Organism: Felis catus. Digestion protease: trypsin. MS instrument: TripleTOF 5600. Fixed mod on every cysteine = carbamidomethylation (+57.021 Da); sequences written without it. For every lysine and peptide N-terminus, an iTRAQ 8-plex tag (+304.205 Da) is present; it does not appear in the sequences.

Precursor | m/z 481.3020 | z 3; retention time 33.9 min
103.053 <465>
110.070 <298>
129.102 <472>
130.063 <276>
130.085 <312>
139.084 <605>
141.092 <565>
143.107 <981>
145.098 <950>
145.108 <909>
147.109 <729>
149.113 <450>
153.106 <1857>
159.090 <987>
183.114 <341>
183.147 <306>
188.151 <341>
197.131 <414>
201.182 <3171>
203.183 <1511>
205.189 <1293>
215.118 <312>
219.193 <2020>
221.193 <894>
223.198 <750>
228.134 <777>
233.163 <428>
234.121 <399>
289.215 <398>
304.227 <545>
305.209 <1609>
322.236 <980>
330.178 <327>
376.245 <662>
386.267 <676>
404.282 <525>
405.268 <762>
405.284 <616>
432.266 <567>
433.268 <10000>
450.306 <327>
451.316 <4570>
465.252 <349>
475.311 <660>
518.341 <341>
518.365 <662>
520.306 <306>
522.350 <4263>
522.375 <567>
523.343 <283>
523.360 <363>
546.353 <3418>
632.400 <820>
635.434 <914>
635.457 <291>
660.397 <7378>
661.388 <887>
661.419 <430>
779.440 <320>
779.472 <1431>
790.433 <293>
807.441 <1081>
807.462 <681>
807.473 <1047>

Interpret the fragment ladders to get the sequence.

The precursor at m/z 481.3020, charge 3+, has a neutral mass of 1440.884 Da.

For the y series, read from the C-terminus and start from water plus a proton (19.018):
y1 451.316: +432.298 = K(+304.21)
y2 522.350: +71.034 = A
y3 635.434: +113.084 = L/I
From the final y ion to the full peptide (MH+): 806.46 = an unresolved gap

b ladder, read from the N-terminal end, beginning with a proton (1.007):
b1 433.268: +432.261 = Q with the terminal +304.21
b2 546.353: +113.085 = L/I
b3 660.397: +114.044 = N
b4 807.462: +147.065 = F
From: last b ion; to: whole peptide (MH+ - H2O); difference: 616.42 = an unresolved gap

The peptide QLNFLAK is the match, with a theoretical mass of 1440.891 Da. Caveat: nothing in these steps tells L from I.

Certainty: 0.99
Ions assigned: internal LN = 228.13, tag ion = 305.21, a1 = 405.27, b1 = 433.27, y1 = 451.32, a2 = 518.37, y2 = 522.35, b2 = 546.35, a3 = 632.40, y3 = 635.43, b3 = 660.40, a4 = 779.47, b4-17 = 790.43, b4 = 807.46